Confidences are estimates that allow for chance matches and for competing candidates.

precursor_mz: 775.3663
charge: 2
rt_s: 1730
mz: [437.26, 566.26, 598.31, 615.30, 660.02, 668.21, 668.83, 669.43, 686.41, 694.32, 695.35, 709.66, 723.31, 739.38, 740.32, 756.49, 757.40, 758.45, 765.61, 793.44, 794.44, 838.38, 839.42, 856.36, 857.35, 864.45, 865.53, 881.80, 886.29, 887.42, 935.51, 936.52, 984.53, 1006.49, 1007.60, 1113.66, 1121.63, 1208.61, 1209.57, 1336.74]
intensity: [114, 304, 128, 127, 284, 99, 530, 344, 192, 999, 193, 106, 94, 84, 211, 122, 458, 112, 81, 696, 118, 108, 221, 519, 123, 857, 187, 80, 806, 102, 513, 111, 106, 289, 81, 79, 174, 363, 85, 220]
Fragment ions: 694.32 = y_5; 864.45 = y_7; 793.44 = y_6; 668.83 = y_12++; 856.36 = b_9; 935.51 = y_8; 757.40 = b_8; 1208.61 = y_11; 566.26 = y_4; 1006.49 = y_9; 660.02 = y_12-H2O++; 839.42 = b_9-NH3; 1336.74 = y_12; 740.32 = b_8-NH3; 695.35 = y_5 M+1; 686.41 = b_7; 865.53 = y_7 M+1; 1121.63 = y_10; 598.31 = b_6-NH3; 615.30 = b_6; 857.35 = b_9 M+1; 794.44 = y_6 M+1; 437.26 = y_3; 758.45 = b_8 M+1; 936.52 = y_8 M+1; 838.38 = b_9-H2O; 984.53 = b_10; 1209.57 = y_11 M+1; 739.38 = b_8-H2O; 1007.60 = y_9 M+1; 1113.66 = b_11
Candidate peptides: {"NVQSDAAAVQEFDR": "99%"}
Elemental formula: C64H100N20O25
Monoisotopic mass: 1548.7168 Da
Cleavages seen: 10 of 13
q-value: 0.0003
Organism: Bacillus subtilis
Measured neutral mass: 1548.718 Da
Residues whose order the peaks leave open: N1-V2, F12-R14

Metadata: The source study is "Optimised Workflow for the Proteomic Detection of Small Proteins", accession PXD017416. Derived from Bacillus subtilis subsp. subtilis str. 168. Experimental condition: strain: 168 trp+; material: cells (intracellular proteins); extract: Arg-C digest; method: LTQ Orbitrap Elite, CID. Fragmentation was done with CID. Fragments were measured at unit resolution, so match them within 0.5 m/z.